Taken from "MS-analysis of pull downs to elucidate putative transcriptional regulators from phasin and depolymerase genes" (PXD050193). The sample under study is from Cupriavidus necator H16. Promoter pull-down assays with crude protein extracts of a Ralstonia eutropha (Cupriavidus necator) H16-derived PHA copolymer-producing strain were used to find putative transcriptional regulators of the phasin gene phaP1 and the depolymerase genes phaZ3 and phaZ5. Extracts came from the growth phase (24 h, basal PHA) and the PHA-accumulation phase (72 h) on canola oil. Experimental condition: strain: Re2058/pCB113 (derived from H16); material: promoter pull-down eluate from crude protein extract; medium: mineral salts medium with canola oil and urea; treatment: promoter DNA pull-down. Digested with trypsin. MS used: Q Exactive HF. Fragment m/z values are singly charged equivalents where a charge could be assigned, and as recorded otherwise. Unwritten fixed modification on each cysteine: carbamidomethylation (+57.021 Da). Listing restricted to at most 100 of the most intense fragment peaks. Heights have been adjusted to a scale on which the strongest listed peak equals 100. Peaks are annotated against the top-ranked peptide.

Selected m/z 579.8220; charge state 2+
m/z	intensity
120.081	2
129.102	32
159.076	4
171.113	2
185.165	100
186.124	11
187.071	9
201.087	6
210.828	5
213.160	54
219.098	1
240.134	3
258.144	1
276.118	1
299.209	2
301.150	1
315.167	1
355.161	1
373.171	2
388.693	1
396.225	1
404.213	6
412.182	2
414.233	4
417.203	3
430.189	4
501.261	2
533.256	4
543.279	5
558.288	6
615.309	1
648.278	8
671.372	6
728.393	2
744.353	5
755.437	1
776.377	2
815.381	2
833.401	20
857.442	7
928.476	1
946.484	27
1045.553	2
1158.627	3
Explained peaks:
y2: 219.098
y3: 276.118
y4: 404.213
y5: 533.256
y6: 648.278
y7: 776.377
y7(2+): 388.693
y8: 833.401
y8(2+): 417.203
y9: 946.484
y10: 1045.553
b2: 213.160
b7: 755.437
y2-H2O: 201.087
y9-H2O: 928.476
a2: 185.165
internal GE-CO: 159.076
internal IG: 171.113
internal GK: 186.124
internal GE: 187.071
internal EK-H2O: 240.134
internal EK: 258.144
internal IGK: 299.209
internal GKD: 301.150
internal EKG: 315.167
internal KDE-H2O: 355.161
internal KDE: 373.171
internal IGKD: 414.233
Call: IVIGKDEKGEA
Match probability: 0.99
Mods: none; Elemental formula: C50H87N13O18; Calculated monoisotopic mass: 1157.6292 Da; Mass error: +0.2 ppm; Bonds covered: 9 of 10; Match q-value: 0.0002; Precursor neutral mass: 1157.629 Da; Order not fixed by the main ion series: E10-A11